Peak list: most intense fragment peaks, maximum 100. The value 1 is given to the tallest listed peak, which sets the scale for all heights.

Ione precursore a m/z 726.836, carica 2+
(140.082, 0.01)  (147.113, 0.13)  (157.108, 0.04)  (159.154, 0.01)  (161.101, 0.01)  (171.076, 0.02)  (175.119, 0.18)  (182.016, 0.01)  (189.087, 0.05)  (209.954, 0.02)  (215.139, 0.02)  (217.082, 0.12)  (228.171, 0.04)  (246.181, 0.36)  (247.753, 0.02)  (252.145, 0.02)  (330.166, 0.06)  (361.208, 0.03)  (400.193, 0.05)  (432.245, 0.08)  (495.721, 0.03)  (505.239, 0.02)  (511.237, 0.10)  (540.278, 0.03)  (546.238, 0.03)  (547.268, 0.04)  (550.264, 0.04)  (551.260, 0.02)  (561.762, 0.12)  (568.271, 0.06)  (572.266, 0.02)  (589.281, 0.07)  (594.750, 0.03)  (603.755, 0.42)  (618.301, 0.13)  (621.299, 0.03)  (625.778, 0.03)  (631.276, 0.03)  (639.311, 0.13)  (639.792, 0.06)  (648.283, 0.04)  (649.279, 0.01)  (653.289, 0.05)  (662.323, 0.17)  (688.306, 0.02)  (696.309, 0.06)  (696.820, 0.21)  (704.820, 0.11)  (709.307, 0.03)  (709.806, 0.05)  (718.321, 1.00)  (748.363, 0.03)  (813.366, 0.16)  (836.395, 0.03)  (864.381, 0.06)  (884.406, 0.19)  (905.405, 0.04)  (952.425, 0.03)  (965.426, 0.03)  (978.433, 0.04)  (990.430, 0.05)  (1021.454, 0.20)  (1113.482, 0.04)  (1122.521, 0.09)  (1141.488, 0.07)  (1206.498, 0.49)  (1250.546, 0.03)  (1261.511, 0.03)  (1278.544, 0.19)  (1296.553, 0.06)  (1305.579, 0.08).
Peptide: RNETAYENYHR
Confidence in the match: 95%
Modifications: none
Molecular formula: C61H89N21O21
Calculated monoisotopic mass: 1451.6542 Da
Backbone bonds with an ion: 8 of 10
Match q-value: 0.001
Precursor neutral mass: 1451.657 Da
Order not fixed by the main ion series: N2-E3, A5-Y6
Marked peaks:
| m/z | ion |
|---|---|
| 157.108 | y1-18 |
| 175.119 | y1 |
| 400.193 | b3 |
| 589.281 | y4 |
| 718.321 | y5 |
| 864.381 | b7 |
| 952.425 | y7 |
| 978.433 | b8 |
| 1141.488 | b9 |
| 1250.546 | a10 |
| 1261.511 | b10-17 |
| 1278.544 | b10 |
| 1296.553 | y10 |
Probable co-eluting peptide: SELTHAHEDADVK (2+, m/z 726.34): y1 147.113, b2 217.082, y2 246.181, b3 330.166, y3 361.208, y4 432.245, y5 547.268, b5 568.271, b6 639.311, y7 813.366, y8 884.406, b8 905.405, y10 1122.521, b11 1206.498

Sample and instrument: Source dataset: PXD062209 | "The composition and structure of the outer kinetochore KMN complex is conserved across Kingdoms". Sample from Arabidopsis thaliana. Conditions of this sample: material: cell suspension culture; extract: GSrhino affinity purification, on-bead digest. Protease used: trypsin. Instrument | Q Exactive.